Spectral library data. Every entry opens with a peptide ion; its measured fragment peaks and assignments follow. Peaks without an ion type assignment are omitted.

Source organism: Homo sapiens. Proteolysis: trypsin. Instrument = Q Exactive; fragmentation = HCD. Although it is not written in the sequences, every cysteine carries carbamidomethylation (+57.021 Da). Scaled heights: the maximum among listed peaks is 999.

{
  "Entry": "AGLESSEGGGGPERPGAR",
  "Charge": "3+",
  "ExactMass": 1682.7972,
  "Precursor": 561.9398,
  "data": [[129.0658, 33, "b2"], [143.1178, 68, "internal-GL-CO"], [171.1127, 48, "internal-GL"], [175.1190, 61, "y1"], [189.0867, 15, "internal-ES-CO"], [199.0714, 34, "internal-ES-H2O"], [215.1390, 40, "internal-LE-CO"], [217.0818, 13, "internal-ES"], [242.1497, 133, "b3"], [243.1335, 56, "internal-LE"], [300.1560, 19, "internal-GLE"], [343.1972, 15, "a4"], [371.1928, 19, "b4"], [383.2035, 14, "y4-NH3"], [400.2304, 57, "y4"], [448.7381, 19, "y9^2"], [477.2478, 58, "y10^2"], [505.7595, 286, "y11^2"], [556.3312, 16, "y5"], [570.2805, 177, "y12^2"], [613.7966, 383, "y13^2"], [648.3079, 80, "y14-H2O^2"], [657.3126, 999, "y14^2"], [712.8276, 226, "y15-H2O^2"], [721.8338, 524, "y15^2"], [778.3782, 39, "y16^2"], [806.8840, 72, "y17^2"]]
}
Assignment confidence: secure, 99%